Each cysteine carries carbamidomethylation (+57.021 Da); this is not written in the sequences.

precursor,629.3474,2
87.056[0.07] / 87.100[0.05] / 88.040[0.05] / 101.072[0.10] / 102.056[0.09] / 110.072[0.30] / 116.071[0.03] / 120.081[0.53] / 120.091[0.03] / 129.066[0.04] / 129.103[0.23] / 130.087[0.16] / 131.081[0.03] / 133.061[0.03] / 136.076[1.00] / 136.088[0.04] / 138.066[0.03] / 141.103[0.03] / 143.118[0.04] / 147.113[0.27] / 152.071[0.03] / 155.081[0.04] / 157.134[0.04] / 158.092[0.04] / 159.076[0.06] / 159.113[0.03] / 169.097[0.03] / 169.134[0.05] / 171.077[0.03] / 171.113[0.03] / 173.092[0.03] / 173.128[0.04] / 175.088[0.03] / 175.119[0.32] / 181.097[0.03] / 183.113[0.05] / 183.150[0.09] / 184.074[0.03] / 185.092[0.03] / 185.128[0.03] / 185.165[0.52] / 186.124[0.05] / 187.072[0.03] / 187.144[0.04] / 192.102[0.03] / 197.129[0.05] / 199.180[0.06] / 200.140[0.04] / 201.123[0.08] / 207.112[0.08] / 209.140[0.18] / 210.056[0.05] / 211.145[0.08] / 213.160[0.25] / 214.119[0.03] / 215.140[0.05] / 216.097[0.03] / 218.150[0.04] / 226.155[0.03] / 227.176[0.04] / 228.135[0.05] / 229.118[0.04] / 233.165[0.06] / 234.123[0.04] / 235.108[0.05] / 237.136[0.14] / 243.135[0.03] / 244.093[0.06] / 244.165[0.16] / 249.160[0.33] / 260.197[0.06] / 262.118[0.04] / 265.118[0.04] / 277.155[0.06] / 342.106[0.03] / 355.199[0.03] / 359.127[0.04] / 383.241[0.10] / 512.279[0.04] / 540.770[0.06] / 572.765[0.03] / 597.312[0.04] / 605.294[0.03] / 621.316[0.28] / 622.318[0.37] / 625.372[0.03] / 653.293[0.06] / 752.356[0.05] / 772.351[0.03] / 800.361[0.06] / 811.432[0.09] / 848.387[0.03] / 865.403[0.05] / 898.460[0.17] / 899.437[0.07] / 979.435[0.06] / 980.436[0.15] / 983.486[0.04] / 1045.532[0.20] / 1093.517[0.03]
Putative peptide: VLFSGELEHVK 0.99
Theoretical neutral mass: 1256.6765 Da
Error: +3.0 ppm
Protein match: Pumilio domain-containing protein 12 (puf-12, Q09622)
Residues: 99-109
Organism: Caenorhabditis elegans
Precursor neutral mass: 1256.680 Da
Residues the ladder does not order: V1-L2, G5-E6, H9-V10
Annotation: 102.06 (imm(E)), 110.07 (imm(H)), 120.08 (imm(F)), 129.10 (y1-H2O), 130.09 (y1-NH3), 147.11 (y1), 185.17 (a2), 213.16 (b2), 383.24 (y3), 512.28 (y4), 625.37 (y5), 811.43 (y7), 898.46 (y8), 1045.53 (y9)

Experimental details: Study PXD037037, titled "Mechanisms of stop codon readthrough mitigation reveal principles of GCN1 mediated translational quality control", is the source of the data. Organisms in this study: Caenorhabditis elegans and Homo sapiens. Digestion enzyme: trypsin. Note that the data were acquired on Q Exactive HF with HCD fragmentation.